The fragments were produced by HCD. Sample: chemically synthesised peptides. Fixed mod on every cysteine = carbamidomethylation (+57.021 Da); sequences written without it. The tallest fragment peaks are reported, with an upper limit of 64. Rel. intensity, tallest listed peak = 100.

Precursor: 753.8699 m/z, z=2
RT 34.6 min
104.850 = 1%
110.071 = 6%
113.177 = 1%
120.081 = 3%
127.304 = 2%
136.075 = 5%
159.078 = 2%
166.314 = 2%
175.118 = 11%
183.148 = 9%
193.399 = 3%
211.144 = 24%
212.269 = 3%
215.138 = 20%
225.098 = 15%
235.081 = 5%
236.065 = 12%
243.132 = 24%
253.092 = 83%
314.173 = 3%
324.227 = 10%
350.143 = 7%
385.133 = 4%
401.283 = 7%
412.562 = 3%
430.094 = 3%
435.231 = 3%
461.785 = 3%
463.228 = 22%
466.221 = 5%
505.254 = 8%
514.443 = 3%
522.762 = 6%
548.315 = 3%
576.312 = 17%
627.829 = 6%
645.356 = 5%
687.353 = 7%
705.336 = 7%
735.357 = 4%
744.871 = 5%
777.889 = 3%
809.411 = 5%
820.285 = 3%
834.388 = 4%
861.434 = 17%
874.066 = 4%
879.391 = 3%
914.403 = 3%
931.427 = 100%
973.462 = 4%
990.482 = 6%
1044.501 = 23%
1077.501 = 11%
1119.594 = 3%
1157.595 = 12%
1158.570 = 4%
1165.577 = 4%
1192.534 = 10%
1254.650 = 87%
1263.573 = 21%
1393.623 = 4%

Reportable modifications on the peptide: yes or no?
No, none to report.

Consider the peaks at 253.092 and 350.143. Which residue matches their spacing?
Observed difference: 97.051. Matching residue: proline (P). Residue mass: 97.053.

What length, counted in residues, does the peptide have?
A total of 13 residues.

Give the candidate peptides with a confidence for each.
DHPLLPEAEACVR (99%)

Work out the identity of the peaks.
immonium H 110.071, y_1 175.118, int. PL-CO 183.148, int. PL 211.144, a_2 225.098, b_2-H2O 235.081, b_2 253.092, int. PLL 324.227, b_3 350.143, a_4 435.231, b_4 463.228, y_8++ 466.221, y_4 505.254, y_9++ 522.762, a_5 548.315, b_5 576.312, y_11++ 627.829, y_12-H2O++ 687.353, y_6 705.336, precursor-H2O++ 744.871, y_7 834.388, y_8-NH3 914.403, y_8 931.427, y_9 1044.501, y_10 1157.595, y_11 1254.650